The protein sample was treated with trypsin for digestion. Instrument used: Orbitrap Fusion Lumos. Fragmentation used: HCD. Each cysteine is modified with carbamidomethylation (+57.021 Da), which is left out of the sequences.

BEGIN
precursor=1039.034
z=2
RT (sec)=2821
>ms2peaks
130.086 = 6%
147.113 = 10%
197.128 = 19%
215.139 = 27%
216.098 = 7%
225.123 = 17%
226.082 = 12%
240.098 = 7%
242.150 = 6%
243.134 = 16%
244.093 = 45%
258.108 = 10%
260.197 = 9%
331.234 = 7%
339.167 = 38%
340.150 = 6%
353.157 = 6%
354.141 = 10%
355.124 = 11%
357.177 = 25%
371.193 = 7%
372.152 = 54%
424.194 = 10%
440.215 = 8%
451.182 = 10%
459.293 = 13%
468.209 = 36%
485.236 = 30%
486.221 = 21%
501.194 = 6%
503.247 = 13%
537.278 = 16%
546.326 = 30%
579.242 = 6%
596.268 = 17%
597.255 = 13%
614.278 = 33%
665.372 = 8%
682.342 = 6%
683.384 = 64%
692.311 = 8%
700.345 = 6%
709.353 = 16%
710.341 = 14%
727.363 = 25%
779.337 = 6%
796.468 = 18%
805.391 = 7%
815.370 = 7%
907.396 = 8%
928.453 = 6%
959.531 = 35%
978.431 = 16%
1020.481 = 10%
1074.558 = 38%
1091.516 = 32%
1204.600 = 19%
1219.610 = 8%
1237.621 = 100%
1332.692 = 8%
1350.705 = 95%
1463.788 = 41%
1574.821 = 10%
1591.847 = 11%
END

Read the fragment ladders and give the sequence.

Neutral mass 2076.053 Da (precursor m/z 1039.034, 2+).

y-ion ladder, read starting at the C-terminus, from H2O plus a proton (19.018):
y1 147.113: +128.095 = K
y2 260.197: +113.084 = L/I
y3 331.234: +71.037 = A
y 459.293: +128.059 = a gap, perhaps Q, or A + G
y 546.326: +87.033 = S
y 683.384: +137.058 = H
y 796.468: +113.084 = L/I
y 959.531: +163.063 = Y
y 1074.558: +115.027 = D
y 1237.621: +163.063 = Y
y 1350.705: +113.084 = L/I
y 1463.788: +113.083 = L/I
y 1591.847: +128.059 = Q
What is left from the last y ion to MH+: 485.21 = a gap that this step does not resolve

b ladder from the N-terminus, baseline proton = 1.007:
b2 243.134: +242.127 = a gap, perhaps E + L/I, or K + N
b3 357.177: +114.043 = N
b4 486.221: +129.044 = E
b5 614.278: +128.057 = Q
b6 727.363: +113.085 = L/I

Putting the steps together: [242.127]NEQLLYDYLHS[128.059]ALK. This is not a full sequence. L is written for L/I.

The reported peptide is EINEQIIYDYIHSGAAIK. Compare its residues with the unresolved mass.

- EI: calculated 242.127, observed 242.127
- GA: calculated 128.059, observed 128.059
Its calculated mass is 2076.053 Da, and the precursor gives 2076.053.

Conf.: 0.99
Fragment assignments: 147.113 is y1; 260.197 is y2; 331.234 is y3; 459.293 is y5; 546.326 is y6; 683.384 is y7; 796.468 is y8; 959.531 is y9; 1074.558 is y10; 1237.621 is y11; 1350.705 is y12; 1463.788 is y13; 1591.847 is y14; 243.134 is b2; 357.177 is b3; 486.221 is b4; 614.278 is b5; 727.363 is b6; 130.086 is y1-NH3; 665.372 is y7-H2O; 1219.610 is y11-H2O; 1332.692 is y12-H2O; 1574.821 is y14-NH3; 225.123 is b2-H2O; 339.167 is b3-H2O; 340.150 is b3-NH3; 468.209 is b4-H2O; 596.268 is b5-H2O; 597.255 is b5-NH3; 709.353 is b6-H2O; 710.341 is b6-NH3; 215.139 is a2; 216.098 is int. SGA; 226.082 is int. NE-H2O; 240.098 is int. EQ-H2O; 242.150 is int. QI; 244.093 is int. NE; 258.108 is int. EQ; 353.157 is int. HSGA; 354.141 is int. NEQ-H2O; 371.193 is int. EQI; 372.152 is int. NEQ; 485.236 is int. INEQ